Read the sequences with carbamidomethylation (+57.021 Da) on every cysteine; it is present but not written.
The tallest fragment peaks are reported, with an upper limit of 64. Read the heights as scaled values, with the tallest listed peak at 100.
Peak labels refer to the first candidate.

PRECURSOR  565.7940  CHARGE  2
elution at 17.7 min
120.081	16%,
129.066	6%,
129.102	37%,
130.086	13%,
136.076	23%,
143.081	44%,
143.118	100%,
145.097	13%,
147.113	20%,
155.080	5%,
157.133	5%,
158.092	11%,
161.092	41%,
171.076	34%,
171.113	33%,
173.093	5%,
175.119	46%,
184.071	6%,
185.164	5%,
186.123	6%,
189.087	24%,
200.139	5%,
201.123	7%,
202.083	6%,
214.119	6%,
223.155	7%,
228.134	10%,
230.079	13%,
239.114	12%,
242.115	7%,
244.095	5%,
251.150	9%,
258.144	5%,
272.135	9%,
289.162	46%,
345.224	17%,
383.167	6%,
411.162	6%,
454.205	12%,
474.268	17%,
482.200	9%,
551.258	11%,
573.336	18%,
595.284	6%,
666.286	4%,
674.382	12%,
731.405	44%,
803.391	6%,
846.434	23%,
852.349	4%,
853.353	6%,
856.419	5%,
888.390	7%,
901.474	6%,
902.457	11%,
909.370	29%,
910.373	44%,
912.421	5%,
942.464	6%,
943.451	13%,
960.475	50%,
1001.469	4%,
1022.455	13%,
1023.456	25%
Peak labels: 175.119 is y1, 345.224 is y3, 474.268 is y4, 573.336 is y5, 674.382 is y6, 731.405 is y7, 846.434 is y8, 960.475 is y9, 171.113 is b2, 158.092 is y1-NH3, 942.464 is y9-H2O, 943.451 is y9-NH3, 143.118 is a2, 258.144 is int GTV
Assignment: AVNDGTVEGIR - 0.99
Chemical formula: C46H79N15O18
Bonds covered: 8 of 10
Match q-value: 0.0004

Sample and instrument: The protein sample was treated with trypsin for digestion. Fragmentation: HCD; instrument: Q Exactive HF.